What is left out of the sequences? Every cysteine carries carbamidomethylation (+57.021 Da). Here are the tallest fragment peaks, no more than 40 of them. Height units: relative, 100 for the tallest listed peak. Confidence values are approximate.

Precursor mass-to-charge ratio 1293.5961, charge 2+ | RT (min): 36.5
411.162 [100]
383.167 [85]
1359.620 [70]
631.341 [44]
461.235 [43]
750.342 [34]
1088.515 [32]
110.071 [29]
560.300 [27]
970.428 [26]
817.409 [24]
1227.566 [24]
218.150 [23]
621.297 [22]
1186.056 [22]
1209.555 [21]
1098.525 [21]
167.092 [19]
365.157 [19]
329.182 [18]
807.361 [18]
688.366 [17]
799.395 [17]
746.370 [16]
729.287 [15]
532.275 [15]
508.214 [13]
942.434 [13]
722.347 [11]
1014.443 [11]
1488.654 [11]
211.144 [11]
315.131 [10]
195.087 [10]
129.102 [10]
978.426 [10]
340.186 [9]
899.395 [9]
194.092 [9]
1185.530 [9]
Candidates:
#1 TDGHPLEGYKEPCGGLEDAVNEAK, 99%
Chemical formula: C109H168N30O41S | Calculated mass: 2585.1704 Da | Precursor mass error: +2.8 ppm | Share of listed intensity explained: 84% | Protein match: Collagen alpha-1(VI) chain (COL6A1, P12109) | Measured neutral mass: 2585.178 Da
Fragment ions: 110.071 -> imm H, 129.102 -> y1-H2O, 167.092 -> int(GH-CO), 195.087 -> int(GH), 211.144 -> int(PL), 218.150 -> y2, 315.131 -> int(NEA), 329.182 -> y3-H2O, 340.186 -> int(PLE), 383.167 -> a4, 411.162 -> b4, 461.235 -> y4, 508.214 -> b5, 560.300 -> y5, 621.297 -> b6, 631.341 -> y6, 688.366 -> int(PLEGYK), 722.347 -> a7, 746.370 -> y7, 750.342 -> b7, 807.361 -> b8, 942.434 -> a9, 970.428 -> b9, 978.426 -> b18^2, 1088.515 -> y20^2, 1098.525 -> b10, 1209.555 -> b11-H2O, 1227.566 -> b11, 1359.620 -> y13, 1488.654 -> y14

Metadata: Taxonomy: Homo sapiens. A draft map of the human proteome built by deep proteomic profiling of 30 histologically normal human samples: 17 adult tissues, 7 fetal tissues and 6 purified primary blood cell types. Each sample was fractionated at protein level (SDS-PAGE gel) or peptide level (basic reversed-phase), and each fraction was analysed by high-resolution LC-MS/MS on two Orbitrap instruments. Conditions of this sample: clinical group: histologically normal; time: adult; material: lung; extract: basic reversed-phase peptide fractionation; method: basic reversed-phase fractionation, LTQ Orbitrap Velos; fraction: 22. Which fragmentation method? HCD.